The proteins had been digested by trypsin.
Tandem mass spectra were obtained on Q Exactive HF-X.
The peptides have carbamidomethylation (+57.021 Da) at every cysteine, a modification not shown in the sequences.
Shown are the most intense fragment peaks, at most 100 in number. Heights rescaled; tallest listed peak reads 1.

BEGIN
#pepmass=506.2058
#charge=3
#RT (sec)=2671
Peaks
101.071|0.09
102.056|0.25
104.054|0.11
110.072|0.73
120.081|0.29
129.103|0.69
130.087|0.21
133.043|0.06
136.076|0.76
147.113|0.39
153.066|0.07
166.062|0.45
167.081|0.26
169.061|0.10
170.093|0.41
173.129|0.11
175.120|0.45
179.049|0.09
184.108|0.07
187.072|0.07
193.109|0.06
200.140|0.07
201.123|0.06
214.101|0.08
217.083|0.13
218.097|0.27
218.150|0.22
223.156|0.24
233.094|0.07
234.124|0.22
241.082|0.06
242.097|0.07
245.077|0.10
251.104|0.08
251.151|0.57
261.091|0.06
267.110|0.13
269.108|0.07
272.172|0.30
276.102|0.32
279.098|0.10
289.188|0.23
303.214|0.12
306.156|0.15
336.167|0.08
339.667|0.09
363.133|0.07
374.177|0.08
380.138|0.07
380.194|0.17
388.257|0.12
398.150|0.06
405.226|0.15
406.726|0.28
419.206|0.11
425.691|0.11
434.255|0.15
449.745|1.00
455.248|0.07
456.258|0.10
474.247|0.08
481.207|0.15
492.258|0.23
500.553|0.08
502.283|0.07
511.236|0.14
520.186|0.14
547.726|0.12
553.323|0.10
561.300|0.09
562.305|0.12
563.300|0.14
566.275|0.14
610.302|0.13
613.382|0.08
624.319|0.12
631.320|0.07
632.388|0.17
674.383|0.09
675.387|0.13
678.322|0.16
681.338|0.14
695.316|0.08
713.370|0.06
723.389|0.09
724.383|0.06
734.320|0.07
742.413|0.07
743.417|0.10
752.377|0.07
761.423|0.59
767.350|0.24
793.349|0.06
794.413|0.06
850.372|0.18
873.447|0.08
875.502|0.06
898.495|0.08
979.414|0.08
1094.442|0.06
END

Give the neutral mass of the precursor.
1515.596 Da, obtained as 3 × (m/z − 1.00728).

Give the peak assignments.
{"175.120": "y1 +R", "303.214": "y2 +K", "434.255": "y3 +M", "563.300": "y4 +E", "678.322": "y5 +D", "339.667": "y5++", "793.349": "y6 +D", "850.372": "y7 +G", "425.691": "y7++", "979.414": "y8 +E", "1094.442": "y9 +D", "547.726": "y9++", "481.207": "y8-H2O++", "242.097": "b2-H2O", "520.186": "b4-H2O", "101.071": "a1", "102.056": "Imm-E", "104.054": "Imm-M", "136.076": "Imm-Y"}

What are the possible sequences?
QMYDEGDDEMKR, very strong, 99%

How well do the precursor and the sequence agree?
The theoretical m/z is 506.2063, which gives an error of -0.9 ppm.

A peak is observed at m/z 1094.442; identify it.
Assignment for m/z 1094.442: y9, i.e. the last 9 residues (DEGDDEMKR), charge 1+.